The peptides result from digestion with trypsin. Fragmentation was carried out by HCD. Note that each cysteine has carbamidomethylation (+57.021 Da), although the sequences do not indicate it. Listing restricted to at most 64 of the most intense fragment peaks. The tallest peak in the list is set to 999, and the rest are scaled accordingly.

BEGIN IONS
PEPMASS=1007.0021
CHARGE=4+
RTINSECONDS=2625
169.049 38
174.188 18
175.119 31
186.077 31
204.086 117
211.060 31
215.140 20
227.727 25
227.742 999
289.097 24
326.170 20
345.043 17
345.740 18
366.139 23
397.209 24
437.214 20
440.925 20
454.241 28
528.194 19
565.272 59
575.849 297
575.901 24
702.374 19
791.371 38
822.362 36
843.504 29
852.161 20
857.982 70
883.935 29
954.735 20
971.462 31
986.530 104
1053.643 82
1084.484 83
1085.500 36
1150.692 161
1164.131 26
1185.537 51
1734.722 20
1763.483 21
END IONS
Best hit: EGTPDTGQQAVTPDLALACQPCPPANGQPPLGSLQALVR
Chance of being right: 60%
Lower-ranked matches: other 40%
Neutral mass: 4023.979 Da
Peak labels: {"y1": 175.119, "int PDL": 326.170, "int PDLA": 397.209, "int PPANG": 437.214, "int PPANGQ": 565.272, "y11++": 575.849, "y8": 843.504, "y17++": 857.982, "y19++": 986.530, "y10": 1053.643, "b11": 1084.484, "y11": 1150.692, "b12": 1185.537}